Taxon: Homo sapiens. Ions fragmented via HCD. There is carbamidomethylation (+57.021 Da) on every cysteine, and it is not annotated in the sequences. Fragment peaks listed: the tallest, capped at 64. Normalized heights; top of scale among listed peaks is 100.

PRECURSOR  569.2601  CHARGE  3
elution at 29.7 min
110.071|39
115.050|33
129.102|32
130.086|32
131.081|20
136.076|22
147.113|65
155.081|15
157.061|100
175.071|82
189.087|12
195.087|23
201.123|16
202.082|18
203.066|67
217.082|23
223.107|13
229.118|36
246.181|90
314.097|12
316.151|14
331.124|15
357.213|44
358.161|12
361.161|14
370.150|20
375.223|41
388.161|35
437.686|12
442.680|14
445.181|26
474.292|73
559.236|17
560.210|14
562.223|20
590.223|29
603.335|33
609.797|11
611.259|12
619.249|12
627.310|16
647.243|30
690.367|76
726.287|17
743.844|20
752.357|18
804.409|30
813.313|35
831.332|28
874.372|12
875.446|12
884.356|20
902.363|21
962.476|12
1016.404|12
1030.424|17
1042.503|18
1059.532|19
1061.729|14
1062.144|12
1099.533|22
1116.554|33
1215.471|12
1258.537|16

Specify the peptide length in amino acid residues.
Residue count: 16.

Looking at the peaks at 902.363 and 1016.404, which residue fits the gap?
Here the gap is 114.041, a match for asparagine (N) with its residue mass of 114.043.

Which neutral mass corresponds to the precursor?
Evaluating 3 × (m/z − 1.00728) gives 1704.758 Da.

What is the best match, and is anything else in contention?
  SDSYHGPSANSEVEVK: very strong

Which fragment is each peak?
immonium H = 110.071 | y1-H2O = 129.102 | y1-NH3 = 130.086 | immonium Y = 136.076 | y1 = 147.113 | int GP = 155.081 | a2 = 175.071 | int SE-CO = 189.087 | int HG = 195.087 | int EV-CO = 201.123 | int NS = 202.082 | b2 = 203.066 | int SE = 217.082 | int EV = 229.118 | y2 = 246.181 | int SEV = 316.151 | int NSE = 331.124 | y3-H2O = 357.213 | int EVE = 358.161 | int SYH-H2O = 370.150 | y3 = 375.223 | int SYH = 388.161 | b9-H2O++ = 442.680 | int SYHG = 445.181 | y4 = 474.292 | a5 = 562.223 | b5 = 590.223 | y5 = 603.335 | a6 = 619.249 | y12++ = 627.310 | b6 = 647.243 | y6 = 690.367 | b7-H2O = 726.287 | y14-NH3++ = 743.844 | y14++ = 752.357 | y7 = 804.409 | b8-H2O = 813.313 | b8 = 831.332 | a9 = 874.372 | y8 = 875.446 | b9-H2O = 884.356 | b9 = 902.363 | y9 = 962.476 | b10 = 1016.404 | y10-NH3 = 1042.503 | y10 = 1059.532 | y11-NH3 = 1099.533 | y11 = 1116.554

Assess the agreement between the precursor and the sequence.
The calculated m/z comes out at 569.2603, for an error of -0.4 ppm.

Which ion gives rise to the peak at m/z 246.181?
What appears at m/z 246.181 is y2, namely the last 2 residues (VK), charge 1+.

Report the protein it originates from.
Carboxypeptidase A2 (CPA2, P48052), residues 272 to 287.

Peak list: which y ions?
y1, y2, y3, y4, y5, y6, y7, y8, y9, y10, y11, y12 and y14.